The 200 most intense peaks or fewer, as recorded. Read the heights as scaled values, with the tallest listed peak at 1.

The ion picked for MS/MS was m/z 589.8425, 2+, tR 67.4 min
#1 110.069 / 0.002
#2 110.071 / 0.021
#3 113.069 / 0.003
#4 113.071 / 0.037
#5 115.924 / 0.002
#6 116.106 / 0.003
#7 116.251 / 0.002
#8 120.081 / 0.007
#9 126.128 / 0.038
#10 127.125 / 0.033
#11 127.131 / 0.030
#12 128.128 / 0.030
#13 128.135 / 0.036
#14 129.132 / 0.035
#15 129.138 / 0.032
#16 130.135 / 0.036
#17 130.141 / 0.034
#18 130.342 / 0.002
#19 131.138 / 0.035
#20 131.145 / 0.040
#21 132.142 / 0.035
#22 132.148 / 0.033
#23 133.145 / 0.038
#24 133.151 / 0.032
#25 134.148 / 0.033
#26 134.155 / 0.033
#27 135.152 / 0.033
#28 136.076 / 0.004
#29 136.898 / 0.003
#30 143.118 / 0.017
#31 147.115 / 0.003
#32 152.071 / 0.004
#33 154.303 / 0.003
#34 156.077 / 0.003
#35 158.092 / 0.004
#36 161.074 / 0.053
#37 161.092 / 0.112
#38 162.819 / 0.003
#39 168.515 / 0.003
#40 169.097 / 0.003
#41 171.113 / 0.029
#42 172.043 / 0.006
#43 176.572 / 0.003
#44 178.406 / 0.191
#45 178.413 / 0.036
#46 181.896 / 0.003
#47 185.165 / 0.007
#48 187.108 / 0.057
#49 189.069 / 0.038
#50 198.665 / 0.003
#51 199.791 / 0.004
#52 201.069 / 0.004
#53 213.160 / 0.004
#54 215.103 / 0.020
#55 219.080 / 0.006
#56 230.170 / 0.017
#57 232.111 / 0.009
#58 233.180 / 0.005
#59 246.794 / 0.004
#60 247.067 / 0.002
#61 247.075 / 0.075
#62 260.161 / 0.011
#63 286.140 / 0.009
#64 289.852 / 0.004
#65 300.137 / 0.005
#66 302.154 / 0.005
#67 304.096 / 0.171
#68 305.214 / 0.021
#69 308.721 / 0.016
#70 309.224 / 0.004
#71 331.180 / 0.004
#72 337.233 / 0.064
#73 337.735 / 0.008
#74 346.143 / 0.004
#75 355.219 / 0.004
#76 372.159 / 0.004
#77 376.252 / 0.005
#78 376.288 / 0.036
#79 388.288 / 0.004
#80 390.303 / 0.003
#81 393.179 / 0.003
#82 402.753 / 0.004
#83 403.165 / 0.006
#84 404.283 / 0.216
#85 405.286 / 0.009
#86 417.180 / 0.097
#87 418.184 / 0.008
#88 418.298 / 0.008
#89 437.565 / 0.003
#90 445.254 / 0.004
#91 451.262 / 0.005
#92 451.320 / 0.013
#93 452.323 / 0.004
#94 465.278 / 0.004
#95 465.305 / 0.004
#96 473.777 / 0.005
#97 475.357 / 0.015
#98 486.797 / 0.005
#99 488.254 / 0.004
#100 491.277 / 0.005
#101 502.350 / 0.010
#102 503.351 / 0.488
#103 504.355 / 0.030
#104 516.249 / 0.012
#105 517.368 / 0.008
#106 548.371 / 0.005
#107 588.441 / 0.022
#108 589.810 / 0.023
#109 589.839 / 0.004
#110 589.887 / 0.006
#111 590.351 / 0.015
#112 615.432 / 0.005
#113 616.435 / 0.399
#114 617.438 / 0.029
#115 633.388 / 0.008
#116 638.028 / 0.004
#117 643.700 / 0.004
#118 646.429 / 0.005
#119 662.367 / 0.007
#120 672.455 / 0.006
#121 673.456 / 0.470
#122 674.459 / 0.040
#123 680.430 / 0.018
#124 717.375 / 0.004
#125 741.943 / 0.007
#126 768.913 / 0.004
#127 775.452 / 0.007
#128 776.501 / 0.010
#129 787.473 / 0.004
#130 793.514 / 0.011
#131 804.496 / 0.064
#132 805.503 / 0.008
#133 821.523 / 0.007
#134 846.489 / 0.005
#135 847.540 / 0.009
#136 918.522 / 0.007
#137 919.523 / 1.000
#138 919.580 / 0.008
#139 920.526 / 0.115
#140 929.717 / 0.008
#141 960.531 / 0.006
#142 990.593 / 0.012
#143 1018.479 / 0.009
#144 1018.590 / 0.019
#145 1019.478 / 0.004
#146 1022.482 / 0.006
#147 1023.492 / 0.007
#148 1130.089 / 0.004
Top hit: (+304.21)-VVIGMDVAA - 99%
Chemical formula: C46[13C]7H92N10[15N]2O15S; Calculated monoisotopic mass: 1177.6701 Da; Share of listed intensity explained: 83%
Ions assigned:
161.092	y2
260.161	y3
404.283	b1
503.351	b2
616.435	b3
673.456	b4
804.496	b5
919.523	b6
1018.590	b7
376.288	a1
475.357	a2
776.501	a5
990.593	a7
589.839	precursor++
143.118	IG-CO internal
161.074	GM-CO internal
171.113	IG internal
185.165	VI-CO internal
187.108	DV-CO internal
189.069	GM internal
213.160	VI internal
215.103	DV internal
219.080	MD-CO internal
247.075	MD internal
286.140	DVA internal
302.154	IGM internal
304.096	GMD internal
346.143	MDV internal
403.165	GMDV internal
417.180	IGMD internal
305.214	tag ion
126.128	reporter ion
127.125	reporter ion
127.131	reporter ion
128.128	reporter ion
128.135	reporter ion
129.132	reporter ion
129.138	reporter ion
130.135	reporter ion
130.141	reporter ion
131.138	reporter ion
131.145	reporter ion
132.142	reporter ion
132.148	reporter ion
133.145	reporter ion
133.151	reporter ion
134.148	reporter ion
134.155	reporter ion
135.152	reporter ion
405.286	b1 isotope
418.184	IGMD internal isotope
504.355	b2 isotope
617.438	b3 isotope
674.459	b4 isotope
805.503	b5 isotope
920.526	b6 isotope

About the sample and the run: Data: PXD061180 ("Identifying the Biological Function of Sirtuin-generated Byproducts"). Source organism: Homo sapiens. Sample conditions: strain: HCT116; material: cell lysate; extract: soluble fraction after 48-58 °C heat gradient; multiplexed treatments: water control, O-acetyl-ADP-ribose, ADP-ribose, nicotinamide, NAD, AMP (1 mM each). The proteins had been digested by trypsin. Tandem mass spectra were obtained on Orbitrap Fusion Lumos by means of HCD fragmentation.